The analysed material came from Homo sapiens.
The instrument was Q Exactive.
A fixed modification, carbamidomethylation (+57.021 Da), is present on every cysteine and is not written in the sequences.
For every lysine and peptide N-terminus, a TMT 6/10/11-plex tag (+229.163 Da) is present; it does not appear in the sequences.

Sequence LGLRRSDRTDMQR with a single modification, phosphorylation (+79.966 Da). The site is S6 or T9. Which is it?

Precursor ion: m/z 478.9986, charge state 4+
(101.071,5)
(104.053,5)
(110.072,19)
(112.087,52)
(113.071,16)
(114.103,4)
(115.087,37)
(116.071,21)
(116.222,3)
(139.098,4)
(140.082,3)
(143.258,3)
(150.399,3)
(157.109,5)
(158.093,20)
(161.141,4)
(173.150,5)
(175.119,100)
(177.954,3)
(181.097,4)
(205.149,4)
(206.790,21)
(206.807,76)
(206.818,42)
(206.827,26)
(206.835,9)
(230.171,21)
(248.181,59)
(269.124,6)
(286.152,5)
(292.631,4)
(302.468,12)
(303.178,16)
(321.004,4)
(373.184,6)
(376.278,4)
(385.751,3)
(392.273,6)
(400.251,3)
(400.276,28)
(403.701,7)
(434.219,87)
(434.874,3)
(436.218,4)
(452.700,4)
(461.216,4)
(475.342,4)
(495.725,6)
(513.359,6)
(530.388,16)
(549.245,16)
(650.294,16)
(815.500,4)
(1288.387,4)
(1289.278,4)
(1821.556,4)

S6 is the site: LGLRRS[+79.9663]DRTDMQR. The fragment evidence, y6++ at 403.701, y7++ at 461.216 and y5 at 650.294, agrees with S6 but not with T9.

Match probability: 99%
Assignments: Q immonium 101.07; M immonium 104.05; R-NH3 immonium 112.09; y1-H2O 157.11; y1-NH3 158.09; y1 175.12; tag ion 230.17; y2-NH3 286.15; y2 303.18; int. DRT 373.18; b2 400.28; y6++ 403.70; y3 434.22; y7-NH3++ 452.70; y7++ 461.22; y8-H3PO4++ 495.73; b3 513.36; y4 549.25; y5 650.29